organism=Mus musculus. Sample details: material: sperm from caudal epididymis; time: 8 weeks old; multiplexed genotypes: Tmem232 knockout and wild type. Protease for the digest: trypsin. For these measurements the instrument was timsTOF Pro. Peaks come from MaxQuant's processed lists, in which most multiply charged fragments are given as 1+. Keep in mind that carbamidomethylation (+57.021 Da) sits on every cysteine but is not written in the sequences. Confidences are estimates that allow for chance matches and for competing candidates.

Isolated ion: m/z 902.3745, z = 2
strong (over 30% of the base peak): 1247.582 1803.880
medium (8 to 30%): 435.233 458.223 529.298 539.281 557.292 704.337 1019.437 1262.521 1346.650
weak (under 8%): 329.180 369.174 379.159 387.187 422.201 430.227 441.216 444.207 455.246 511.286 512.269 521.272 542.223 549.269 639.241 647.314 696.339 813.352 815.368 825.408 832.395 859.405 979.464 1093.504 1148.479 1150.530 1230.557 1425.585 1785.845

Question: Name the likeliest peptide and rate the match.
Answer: NTYYNECYFCIEK (prob. 99%)

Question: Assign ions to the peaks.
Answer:
- 379.159: b3
- 542.223: b4
- 549.269: y4
- 639.241: b5-NH3
- 696.339: y5
- 859.405: y6
- 1019.437: y7
- 1148.479: y8
- 1262.521: y9
- 1425.585: y10

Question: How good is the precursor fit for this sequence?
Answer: Compared with the calculated m/z (902.3713), the error amounts to +3.6 ppm.

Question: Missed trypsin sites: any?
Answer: None were missed.